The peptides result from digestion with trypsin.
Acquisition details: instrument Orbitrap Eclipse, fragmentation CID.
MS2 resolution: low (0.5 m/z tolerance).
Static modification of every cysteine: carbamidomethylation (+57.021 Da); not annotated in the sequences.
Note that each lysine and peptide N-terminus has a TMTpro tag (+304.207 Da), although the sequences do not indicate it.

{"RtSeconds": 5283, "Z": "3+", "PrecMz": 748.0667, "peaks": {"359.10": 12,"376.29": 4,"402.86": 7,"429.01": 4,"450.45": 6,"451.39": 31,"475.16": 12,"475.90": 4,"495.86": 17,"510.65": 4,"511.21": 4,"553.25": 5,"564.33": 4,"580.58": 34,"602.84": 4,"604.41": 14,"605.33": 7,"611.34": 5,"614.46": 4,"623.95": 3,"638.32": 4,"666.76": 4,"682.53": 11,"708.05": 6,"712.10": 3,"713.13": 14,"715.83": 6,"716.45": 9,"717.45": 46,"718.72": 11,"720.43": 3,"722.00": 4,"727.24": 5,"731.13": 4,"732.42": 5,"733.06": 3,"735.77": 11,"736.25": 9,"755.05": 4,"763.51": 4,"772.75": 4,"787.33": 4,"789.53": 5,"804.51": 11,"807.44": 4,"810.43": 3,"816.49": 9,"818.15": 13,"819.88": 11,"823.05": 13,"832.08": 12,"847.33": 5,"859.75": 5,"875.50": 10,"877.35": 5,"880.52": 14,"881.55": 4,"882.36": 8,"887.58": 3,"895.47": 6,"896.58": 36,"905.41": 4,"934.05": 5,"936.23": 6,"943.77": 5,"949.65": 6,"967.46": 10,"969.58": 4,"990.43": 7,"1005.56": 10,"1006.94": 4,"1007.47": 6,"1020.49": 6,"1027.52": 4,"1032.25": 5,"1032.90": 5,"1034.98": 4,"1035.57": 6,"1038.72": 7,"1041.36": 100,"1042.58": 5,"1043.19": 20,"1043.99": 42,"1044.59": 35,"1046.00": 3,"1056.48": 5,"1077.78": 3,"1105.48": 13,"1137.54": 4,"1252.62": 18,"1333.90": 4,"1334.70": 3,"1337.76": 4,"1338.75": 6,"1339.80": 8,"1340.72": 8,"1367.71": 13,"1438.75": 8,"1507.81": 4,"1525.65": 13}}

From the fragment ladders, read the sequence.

The precursor is at m/z 748.0667, its charge is 3+, and its neutral mass is 2241.178 Da.

Here is the y series, read from the C-terminus and starting from water plus a proton (19.018):
y1 451.39: +432.37 = K(+304.21)
y2 580.58: +129.19 = E
y4 804.51: +223.93 = a gap consistent with H + S
y5 875.50: +70.99 = A
y6 990.43: +114.93 = D
y7 1105.48: +115.05 = D
Beyond the last y ion, up to the whole peptide (MH+): 1136.71 = a gap, left open

b series, read from the N-terminus, beginning at a proton (1.007):
b1 376.29: +375.28 = A with the terminal +304.21
b3 604.41: +228.12 = a gap consistent with D + L/I, or E + V, or M + P, or N + N
b5 880.52: +276.11 = a gap consistent with E + F, or E + M(+15.99), or L/I + Y
b6 967.46: +86.94 = S
b7 1038.72: +71.26 = A
b8 1137.54: +98.82 = V
b9 1252.62: +115.08 = D
b10 1367.71: +115.09 = D
b11 1438.75: +71.04 = A

Putting the steps together: A[228.12 Da][276.11 Da]SAVDDA[223.93 Da]EK. This is not a full sequence.

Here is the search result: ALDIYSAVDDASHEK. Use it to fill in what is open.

LD accounts for the 228.12 gap (calc. 228.111).
IY accounts for the 276.11 gap (calc. 276.147).
SH accounts for the 223.93 gap (calc. 224.091).
Its calculated mass is 2241.177 Da, and the precursor gives 2241.178.

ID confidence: 99%
Assignments:
y3²⁺ or b4²⁺	359.10
b1	376.29
y1	451.39
y6²⁺	495.86
y7²⁺	553.25
y2	580.58
y8²⁺	602.84
b3	604.41
b3+i	605.33
y9²⁺	638.32
y3 or b4	717.45
y4	804.51
y12²⁺	819.88
b13-H2O²⁺	823.05
b13²⁺	832.08
y5	875.50
b5	880.52
b5+i	881.55
b14²⁺	896.58
y14²⁺	934.05
b6	967.46
y6	990.43
b7	1038.72
y7	1105.48
b8	1137.54
b9	1252.62
b10	1367.71
b11	1438.75
y11 or b12	1525.65